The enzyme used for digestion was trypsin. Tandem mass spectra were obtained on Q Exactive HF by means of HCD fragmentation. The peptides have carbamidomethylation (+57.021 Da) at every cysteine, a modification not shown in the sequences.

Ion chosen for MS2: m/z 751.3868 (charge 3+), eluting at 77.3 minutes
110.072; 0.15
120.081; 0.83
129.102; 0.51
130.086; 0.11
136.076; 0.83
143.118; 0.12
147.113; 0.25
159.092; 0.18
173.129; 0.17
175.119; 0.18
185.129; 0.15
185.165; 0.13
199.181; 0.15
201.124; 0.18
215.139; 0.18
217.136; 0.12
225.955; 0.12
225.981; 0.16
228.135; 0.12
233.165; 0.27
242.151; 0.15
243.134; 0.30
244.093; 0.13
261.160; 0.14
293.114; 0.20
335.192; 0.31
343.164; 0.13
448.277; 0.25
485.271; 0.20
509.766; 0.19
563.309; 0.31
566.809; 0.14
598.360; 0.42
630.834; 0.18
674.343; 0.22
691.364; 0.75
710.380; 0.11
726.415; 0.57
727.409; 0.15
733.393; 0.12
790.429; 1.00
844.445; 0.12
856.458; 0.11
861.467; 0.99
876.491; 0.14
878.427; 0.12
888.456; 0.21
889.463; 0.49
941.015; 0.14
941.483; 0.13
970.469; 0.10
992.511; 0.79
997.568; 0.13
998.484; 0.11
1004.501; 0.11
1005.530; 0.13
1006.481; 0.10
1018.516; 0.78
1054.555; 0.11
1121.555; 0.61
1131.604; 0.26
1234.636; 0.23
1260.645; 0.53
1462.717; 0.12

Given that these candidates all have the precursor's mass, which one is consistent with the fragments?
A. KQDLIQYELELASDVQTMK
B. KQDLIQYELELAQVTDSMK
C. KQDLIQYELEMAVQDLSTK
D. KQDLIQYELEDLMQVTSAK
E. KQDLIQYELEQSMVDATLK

Option: C; peptide: KQDLIQYELEMAVQDLSTK.

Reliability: firm
Annotation: 120.081 -> b(2)-H2O²⁺; 129.102 -> y(1)-H2O; 130.086 -> y(1)-NH3; 136.076 -> Y immonium; 147.113 -> y(1); 159.092 -> y(3)-H2O²⁺; 173.129 -> internal-LS-CO; 201.124 -> internal-LS; 215.139 -> internal-EL-CO; 228.135 -> internal-VQ; 242.151 -> internal-IQ; 243.134 -> internal-EL; 244.093 -> internal-QD; 293.114 -> internal-YE; 335.192 -> y(3); 343.164 -> internal-VQD; 448.277 -> y(4); 485.271 -> b(4); 509.766 -> b(8)²⁺; 563.309 -> y(5); 598.360 -> b(5); 630.834 -> b(10)²⁺; 674.343 -> y(6)-NH3; 691.364 -> y(6); 726.415 -> b(6); 790.429 -> y(7); 844.445 -> y(8)-NH3; 861.467 -> y(8); 889.463 -> b(7); 992.511 -> y(9); 1018.516 -> b(8); 1121.555 -> y(10); 1131.604 -> b(9); 1234.636 -> y(11); 1260.645 -> b(10); 1462.717 -> b(12)